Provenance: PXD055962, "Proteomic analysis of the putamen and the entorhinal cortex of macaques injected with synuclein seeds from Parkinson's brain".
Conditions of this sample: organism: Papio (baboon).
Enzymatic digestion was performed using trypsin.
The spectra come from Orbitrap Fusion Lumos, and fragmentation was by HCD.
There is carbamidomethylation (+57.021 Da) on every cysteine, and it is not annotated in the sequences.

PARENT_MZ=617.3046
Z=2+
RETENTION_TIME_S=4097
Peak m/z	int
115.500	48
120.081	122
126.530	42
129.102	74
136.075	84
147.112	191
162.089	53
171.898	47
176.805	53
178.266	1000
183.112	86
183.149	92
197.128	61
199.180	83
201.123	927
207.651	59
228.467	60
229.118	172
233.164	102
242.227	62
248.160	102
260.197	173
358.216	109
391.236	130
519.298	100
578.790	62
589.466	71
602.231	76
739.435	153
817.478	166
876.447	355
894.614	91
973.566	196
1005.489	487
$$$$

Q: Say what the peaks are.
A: y1+ +K 147.112, y2+ +L 260.197, y3+ +M 391.236, y4+ +Q 519.298, y7+ +DEI 876.447, y8+ +E 1005.489, b2+ +DL 229.118, b5+ +EDE 602.231, y1-H2O+ 129.102, a2+ 201.123

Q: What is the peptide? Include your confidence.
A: DLEDEIQMLK
Chance of being right: 99%
Alternative assignments: n/a